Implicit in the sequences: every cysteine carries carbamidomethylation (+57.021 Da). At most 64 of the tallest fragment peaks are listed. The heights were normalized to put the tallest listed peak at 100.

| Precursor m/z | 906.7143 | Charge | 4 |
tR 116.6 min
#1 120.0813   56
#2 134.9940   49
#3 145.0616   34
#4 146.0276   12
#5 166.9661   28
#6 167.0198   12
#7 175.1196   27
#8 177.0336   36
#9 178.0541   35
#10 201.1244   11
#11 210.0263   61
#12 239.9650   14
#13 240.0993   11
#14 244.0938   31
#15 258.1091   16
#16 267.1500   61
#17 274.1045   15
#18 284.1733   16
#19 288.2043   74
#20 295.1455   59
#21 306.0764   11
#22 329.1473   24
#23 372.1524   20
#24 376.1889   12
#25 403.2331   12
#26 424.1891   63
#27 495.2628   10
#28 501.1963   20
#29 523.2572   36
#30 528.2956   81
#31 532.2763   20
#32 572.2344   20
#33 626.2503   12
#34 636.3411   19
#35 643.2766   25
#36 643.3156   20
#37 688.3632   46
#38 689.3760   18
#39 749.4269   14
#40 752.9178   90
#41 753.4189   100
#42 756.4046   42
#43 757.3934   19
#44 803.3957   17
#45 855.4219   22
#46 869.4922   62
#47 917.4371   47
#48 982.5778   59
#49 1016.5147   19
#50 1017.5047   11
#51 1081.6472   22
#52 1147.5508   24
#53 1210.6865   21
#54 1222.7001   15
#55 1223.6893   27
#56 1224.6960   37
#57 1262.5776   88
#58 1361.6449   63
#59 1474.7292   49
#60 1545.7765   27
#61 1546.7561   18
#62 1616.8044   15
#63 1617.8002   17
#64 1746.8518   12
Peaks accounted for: [(175.1196, "y1+"), (288.2043, "y2+"), (403.2331, "y3+"), (532.2763, "y4+"), (688.3632, "y6+"), (803.3957, "y7+"), (917.4371, "y8+"), (1016.5147, "y9+"), (1147.5508, "y10+"), (1262.5776, "y11+"), (1361.6449, "y12+"), (1474.7292, "y13+"), (1545.7765, "y14+"), (1616.8044, "y15+"), (329.1473, "internal QEA"), (372.1524, "internal DQQ"), (501.1963, "internal DQQE"), (1617.8002, "y15+ iso1")]
Candidate sequences:
1. [Acetyl]-LRHLGRTLGLYGKDQQEAALVDMVNDGVEDLR (0.90)
PTMs: acetylation on the N-terminus | Elemental formula: C155H255N47O51S | Calculated monoisotopic mass: 3622.8526 Da | Precursor error: -6.8 ppm | Share of listed intensity explained: 30% | Bond coverage: 14 of 31 | Residues whose order the peaks leave open: L1-E17, G27-V28

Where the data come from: Species of origin: Homo sapiens. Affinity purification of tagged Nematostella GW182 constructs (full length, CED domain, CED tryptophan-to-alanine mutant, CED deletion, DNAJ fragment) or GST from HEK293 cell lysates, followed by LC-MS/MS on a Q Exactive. Recorded for this sample: strain: HEK293; material: cells; method: affinity purification LC-MS/MS, Q Exactive. Precursors were fragmented using HCD.